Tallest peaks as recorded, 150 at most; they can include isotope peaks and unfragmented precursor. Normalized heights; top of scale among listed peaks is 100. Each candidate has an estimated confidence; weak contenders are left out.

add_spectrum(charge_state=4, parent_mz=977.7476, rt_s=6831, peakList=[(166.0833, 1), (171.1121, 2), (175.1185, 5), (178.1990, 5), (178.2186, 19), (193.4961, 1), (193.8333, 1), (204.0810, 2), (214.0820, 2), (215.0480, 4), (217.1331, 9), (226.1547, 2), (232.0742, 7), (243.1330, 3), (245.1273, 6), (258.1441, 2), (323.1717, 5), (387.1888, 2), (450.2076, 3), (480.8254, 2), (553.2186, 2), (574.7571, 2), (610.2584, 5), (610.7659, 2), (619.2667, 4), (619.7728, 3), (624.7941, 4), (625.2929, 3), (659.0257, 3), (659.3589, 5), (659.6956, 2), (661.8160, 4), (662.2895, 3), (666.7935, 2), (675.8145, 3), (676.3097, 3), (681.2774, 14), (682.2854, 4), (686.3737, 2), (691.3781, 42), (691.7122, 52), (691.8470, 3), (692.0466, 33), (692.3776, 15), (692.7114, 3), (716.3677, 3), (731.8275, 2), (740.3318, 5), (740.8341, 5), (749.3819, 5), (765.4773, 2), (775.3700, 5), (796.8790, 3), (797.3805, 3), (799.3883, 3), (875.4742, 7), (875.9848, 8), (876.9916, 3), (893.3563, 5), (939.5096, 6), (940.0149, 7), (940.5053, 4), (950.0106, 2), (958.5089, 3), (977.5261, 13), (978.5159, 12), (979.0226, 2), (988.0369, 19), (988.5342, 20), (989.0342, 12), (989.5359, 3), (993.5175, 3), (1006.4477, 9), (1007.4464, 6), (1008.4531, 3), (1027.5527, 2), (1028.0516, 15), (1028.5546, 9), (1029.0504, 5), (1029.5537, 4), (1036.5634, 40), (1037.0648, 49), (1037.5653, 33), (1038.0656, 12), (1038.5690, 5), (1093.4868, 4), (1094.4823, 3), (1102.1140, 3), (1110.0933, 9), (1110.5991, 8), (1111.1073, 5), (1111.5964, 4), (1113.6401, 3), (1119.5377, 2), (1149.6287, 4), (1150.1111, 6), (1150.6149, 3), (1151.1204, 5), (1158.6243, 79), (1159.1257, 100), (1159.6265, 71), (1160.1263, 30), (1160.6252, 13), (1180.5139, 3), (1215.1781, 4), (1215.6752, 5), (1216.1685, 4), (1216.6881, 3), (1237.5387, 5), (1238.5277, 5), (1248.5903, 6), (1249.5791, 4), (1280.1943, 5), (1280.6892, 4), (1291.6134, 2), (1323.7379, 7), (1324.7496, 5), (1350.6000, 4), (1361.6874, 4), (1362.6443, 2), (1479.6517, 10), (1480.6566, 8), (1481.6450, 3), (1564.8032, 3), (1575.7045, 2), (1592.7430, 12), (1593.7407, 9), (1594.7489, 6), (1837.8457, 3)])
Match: AC[Carbamidomethyl]PSHQPDISSGLELPFPPGAPTLDNIKNIC[Carbamidomethyl]HLRR
P(correct): 99%
Modified residues: carbamidomethylation on C2 and carbamidomethylation on C31; Formula: C170H271N51O51S2; Error: -0.2 ppm; Share of listed intensity explained: 83%; Backbone bonds with an ion: 18 of 34; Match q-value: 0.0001; Taxon: Macaca mulatta
Fragment matches: 171.1121: internal GL; 175.1185: y(1); 204.0810: a(2); 217.1331: internal PF-CO; 232.0742: b(2); 243.1330: internal LE; 245.1273: internal PF; 258.1441: internal SGL; 323.1717: internal PPGA; 387.1888: internal SGLE; 450.2076: internal PSHQ; 553.2186: b(5); 610.2584: b(12)-H2O^2; 610.7659: b(12)-H2O^2 13C; 619.2667: b(12)^2; 619.7728: b(12)^2 13C; 659.0257: y(17)^3; 659.3589: y(17)^3 13C; 659.6956: y(17)^3 13C2; 662.2895: internal PSHQPD; 666.7935: b(13)-H2O^2; 675.8145: b(13)^2; 681.2774: b(6); 682.2854: b(6) 13C; 691.3781: y(18)^3; 691.7122: y(18)^3 13C; 692.0466: y(18)^3 13C2; 692.3776: y(18)^3 13C3; 731.8275: b(14)-NH3^2; 740.3318: b(14)^2; 740.8341: b(14)^2 13C; 796.8790: b(15)^2; 797.3805: b(15)^2 13C; 875.4742: y(14)^2; 893.3563: b(8); 939.5096: y(16)^2; 940.0149: y(16)^2 13C; 988.0369: y(17)^2; 988.5342: y(17)^2 13C; 989.0342: y(17)^2 13C2; 989.5359: y(17)^2 13C3; 1006.4477: b(9); 1007.4464: b(9) 13C; 1008.4531: b(9) 13C2; 1027.5527: y(18)-H2O^2; 1028.0516: y(18)-NH3^2; 1028.5546: y(18)-NH3^2 13C; 1029.0504: y(18)-NH3^2 13C2; 1029.5537: y(18)-NH3^2 13C3; 1036.5634: y(18)^2; 1037.0648: y(18)^2 13C; 1037.5653: y(18)^2 13C2; 1038.0656: y(18)^2 13C3; 1093.4868: b(10); 1094.4823: b(10) 13C; 1110.0933: y(19)^2; 1110.5991: y(19)^2 13C; 1111.1073: y(19)^2 13C2; 1119.5377: b(22)-H2O^2; 1149.6287: y(20)-H2O^2; 1150.1111: y(20)-NH3^2; 1150.6149: y(20)-NH3^2 13C; 1151.1204: y(20)-NH3^2 13C2; 1158.6243: y(20)^2; 1159.1257: y(20)^2 13C; 1159.6265: y(20)^2 13C2; 1160.1263: y(20)^2 13C3; 1180.5139: b(11); 1215.1781: y(21)^2; 1215.6752: y(21)^2 13C; 1216.1685: y(21)^2 13C2; 1237.5387: b(12); 1323.7379: y(10); 1324.7496: y(10) 13C; 1350.6000: b(13); 1479.6517: b(14); 1480.6566: b(14) 13C; 1575.7045: b(15)-NH3; 1592.7430: b(15); 1593.7407: b(15) 13C; 1594.7489: b(15) 13C2

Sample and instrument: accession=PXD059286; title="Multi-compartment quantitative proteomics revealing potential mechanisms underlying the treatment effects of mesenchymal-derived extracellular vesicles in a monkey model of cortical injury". Taxonomy: Macaca mulatta. Conditions of this sample: material: depleted plasma; health: cortical injury of primary motor cortex; time: 14 days after injury (before second infusion). Peptides were produced with trypsin as the protease. The measurements used Orbitrap Fusion Lumos as the mass spectrometer and HCD for fragmentation.